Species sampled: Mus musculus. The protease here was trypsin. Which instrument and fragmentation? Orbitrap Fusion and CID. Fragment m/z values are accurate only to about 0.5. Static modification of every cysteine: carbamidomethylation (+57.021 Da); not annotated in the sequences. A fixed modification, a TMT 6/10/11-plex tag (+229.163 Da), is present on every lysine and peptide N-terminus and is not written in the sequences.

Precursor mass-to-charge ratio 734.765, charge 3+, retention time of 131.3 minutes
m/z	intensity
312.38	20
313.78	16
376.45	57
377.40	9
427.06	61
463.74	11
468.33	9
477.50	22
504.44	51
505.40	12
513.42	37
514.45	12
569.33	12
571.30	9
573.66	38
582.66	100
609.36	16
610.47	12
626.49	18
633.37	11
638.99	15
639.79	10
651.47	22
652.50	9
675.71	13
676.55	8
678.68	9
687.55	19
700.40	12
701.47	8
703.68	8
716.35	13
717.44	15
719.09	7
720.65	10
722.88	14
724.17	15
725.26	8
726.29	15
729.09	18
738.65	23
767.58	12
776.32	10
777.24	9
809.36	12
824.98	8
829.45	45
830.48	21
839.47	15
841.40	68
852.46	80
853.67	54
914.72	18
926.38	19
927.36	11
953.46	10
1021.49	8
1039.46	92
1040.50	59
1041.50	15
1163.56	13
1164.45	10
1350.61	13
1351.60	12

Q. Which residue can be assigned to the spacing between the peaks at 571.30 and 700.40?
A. The separation is 129.10, consistent with glutamate (E) at residue mass 129.04.

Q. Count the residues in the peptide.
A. Residues: 15.

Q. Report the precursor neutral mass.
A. Applying (m/z − 1.00728) × 3 yields 2201.273 Da.

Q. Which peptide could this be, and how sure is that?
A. EVLEEPLPLTPEIHK
Probability correct: 0.99

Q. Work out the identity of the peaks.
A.
313.78 → y3++
376.45 → y1
377.40 → y1 isotope
477.50 → y6++
513.42 → y2
514.45 → y2 isotope
571.30 → b3
582.66 → y8++ or y13+++
626.49 → y3
638.99 → y9++
687.55 → y10++
700.40 → b4
729.09 → parent-H2O+++
829.45 → b5
830.48 → b5 isotope
852.46 → y5
926.38 → b6
927.36 → b6 isotope
953.46 → y6
1039.46 → b7
1040.50 → b7 isotope
1163.56 → y8
1164.45 → y8 isotope
1350.61 → b10
1351.60 → b10 isotope

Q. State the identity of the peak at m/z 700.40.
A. For m/z 700.40, the assignment is b4: the first 4 residues (EVLE), charge 1+.

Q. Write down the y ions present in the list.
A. y1, y2, y3, y5, y6, y8, y9 and y10.

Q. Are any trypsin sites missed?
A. None present.

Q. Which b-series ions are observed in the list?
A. b3, b4, b5, b6, b7 and b10.